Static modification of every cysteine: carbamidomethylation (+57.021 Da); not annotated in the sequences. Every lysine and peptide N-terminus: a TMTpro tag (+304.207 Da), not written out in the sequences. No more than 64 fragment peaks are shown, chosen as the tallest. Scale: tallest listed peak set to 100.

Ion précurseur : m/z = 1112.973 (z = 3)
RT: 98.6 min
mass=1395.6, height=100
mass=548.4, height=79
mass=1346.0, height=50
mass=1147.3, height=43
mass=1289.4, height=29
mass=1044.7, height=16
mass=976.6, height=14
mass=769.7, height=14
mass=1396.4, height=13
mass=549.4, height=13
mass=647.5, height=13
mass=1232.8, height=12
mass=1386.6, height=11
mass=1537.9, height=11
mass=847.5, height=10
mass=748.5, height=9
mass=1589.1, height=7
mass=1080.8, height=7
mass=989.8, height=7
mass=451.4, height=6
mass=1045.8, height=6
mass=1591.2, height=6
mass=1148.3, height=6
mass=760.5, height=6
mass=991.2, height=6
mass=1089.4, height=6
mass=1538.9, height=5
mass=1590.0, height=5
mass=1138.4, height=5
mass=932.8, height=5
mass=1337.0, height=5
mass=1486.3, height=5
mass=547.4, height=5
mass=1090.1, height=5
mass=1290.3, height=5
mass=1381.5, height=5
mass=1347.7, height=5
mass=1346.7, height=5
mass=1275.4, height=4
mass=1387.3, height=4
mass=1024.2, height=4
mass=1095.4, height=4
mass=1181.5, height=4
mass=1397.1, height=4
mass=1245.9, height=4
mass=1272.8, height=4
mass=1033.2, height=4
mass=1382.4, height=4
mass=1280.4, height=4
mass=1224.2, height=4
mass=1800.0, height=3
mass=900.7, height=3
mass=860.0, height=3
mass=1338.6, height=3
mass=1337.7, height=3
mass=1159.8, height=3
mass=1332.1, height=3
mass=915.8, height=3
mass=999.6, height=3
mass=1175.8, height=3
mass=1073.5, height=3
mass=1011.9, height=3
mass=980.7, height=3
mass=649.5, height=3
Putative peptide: MVNVVEEKPTQNSLN[+0.9840]GNLLVPK
P(correct): 0.98
Elemental formula: C129[13C]21H253N31[15N]6O44S; Calculated monoisotopic mass: 3335.8944 Da; Matched intensity: 76%; Backbone bonds with an ion: 16 of 21; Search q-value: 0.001; From protein: Neuroendocrine convertase 1 (Pcsk1, P28840); Protein's organism: Rattus norvegicus; Order not shown by the fragments: M1-N3, E7-K8, P9-Q11
Marked peaks: y1 at 451.4, y2 at 548.4, y3 at 647.5, y4 at 760.5, y7 at 1044.7, y8 at 1159.8, y9 at 1272.8, y14 at 1800.0, y14++ at 900.7, y17++ at 1245.9, b3 at 649.5, b4 at 748.5, b5 at 847.5, b6 at 976.6, b8 at 1537.9, b8++ at 769.7, b11++ at 932.8, b12++ at 989.8, b13++ at 1033.2, b15++ at 1147.3, b16++ at 1175.8, b17++ at 1232.8, b18++ at 1289.4, b19++ at 1346.0, b20++ at 1395.6, b12-H2O++ at 980.7, b13-H2O++ at 1024.2, b20-H2O++ or b20-NH3++ at 1386.6, y2 13C at 549.4, y7 13C at 1045.8, b8 13C at 1538.9

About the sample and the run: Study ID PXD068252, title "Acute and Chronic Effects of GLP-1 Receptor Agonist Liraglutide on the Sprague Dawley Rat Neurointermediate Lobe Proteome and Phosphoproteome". Source species: Rattus norvegicus. The sample: material: neurointermediate lobe of pituitary; strain: Sprague Dawley; fraction: 12. Digestion: trypsin. Tandem mass spectra were obtained on Orbitrap Fusion Lumos by means of CID fragmentation. MS2 resolution: low (0.5 m/z tolerance).